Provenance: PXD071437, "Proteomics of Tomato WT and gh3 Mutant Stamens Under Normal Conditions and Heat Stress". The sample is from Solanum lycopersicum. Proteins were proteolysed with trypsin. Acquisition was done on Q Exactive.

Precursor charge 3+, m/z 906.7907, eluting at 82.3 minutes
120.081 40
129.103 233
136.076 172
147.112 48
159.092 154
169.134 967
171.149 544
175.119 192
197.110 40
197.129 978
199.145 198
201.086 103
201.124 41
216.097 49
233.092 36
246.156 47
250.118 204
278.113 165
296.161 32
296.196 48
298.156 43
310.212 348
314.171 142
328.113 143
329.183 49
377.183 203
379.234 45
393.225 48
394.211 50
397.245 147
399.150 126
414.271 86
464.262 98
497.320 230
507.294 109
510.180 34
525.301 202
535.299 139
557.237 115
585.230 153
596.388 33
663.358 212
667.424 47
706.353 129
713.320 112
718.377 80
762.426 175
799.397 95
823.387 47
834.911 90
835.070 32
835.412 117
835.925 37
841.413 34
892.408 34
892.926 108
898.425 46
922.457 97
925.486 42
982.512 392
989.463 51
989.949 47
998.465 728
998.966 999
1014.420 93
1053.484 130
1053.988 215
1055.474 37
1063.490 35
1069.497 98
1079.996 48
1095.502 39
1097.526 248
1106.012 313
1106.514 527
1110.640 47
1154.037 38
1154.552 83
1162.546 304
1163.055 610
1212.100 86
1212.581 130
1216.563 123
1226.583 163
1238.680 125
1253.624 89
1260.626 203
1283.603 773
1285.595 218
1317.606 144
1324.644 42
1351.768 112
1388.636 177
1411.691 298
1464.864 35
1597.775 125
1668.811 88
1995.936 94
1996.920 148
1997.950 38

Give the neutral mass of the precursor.
The neutral mass is 2717.350 Da, from (m/z − 1.00728) × 3.

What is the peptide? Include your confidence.
#1 VVPVLSQPDDAWKGEDGYVQAAFAR, probability 0.99

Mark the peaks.
998.966 is y18++ M+1, 197.129 is internal VP, 169.134 is internal VP-CO, 1283.603 is y12, 998.465 is y18++, 1163.055 is y21++ M+1, 171.149 is a2, 1106.514 is y20++ M+1, 982.512 is y9, 310.212 is internal PVL, 1106.012 is y20++, 1162.546 is y21++, 1411.691 is y13, 1097.526 is y10, 1053.988 is y19-NH3++, 663.358 is y6, 1260.626 is y23++, 525.301 is internal PVLSQ, 199.145 is b2, 175.119 is y1, 762.426 is y7, 136.076 is immonium Y, 1226.583 is y11, 159.092 is immonium W, 585.230 is internal PDDAW, 397.245 is internal PVLS, 328.113 is internal PDD, 535.299 is y5, 1053.484 is y19-H2O++, 706.353 is y13++, 399.150 is internal PDDA, 1597.775 is y14, 835.412 is y15++ M+1, 464.262 is y4, 799.397 is y14++, 1995.936 is y18, 834.911 is y15++, 1668.811 is y15, 1212.100 is y22++, 1154.552 is b22-H2O++, 718.377 is b13++, 989.463 is y18-H2O++, 216.097 is internal SQ, 329.183 is internal LSQ, 393.225 is y3, 296.196 is b3, 989.949 is y18-NH3++, 246.156 is y2, 925.486 is y8, 201.124 is internal LS, 120.081 is immonium F, 1154.037 is y21-NH3++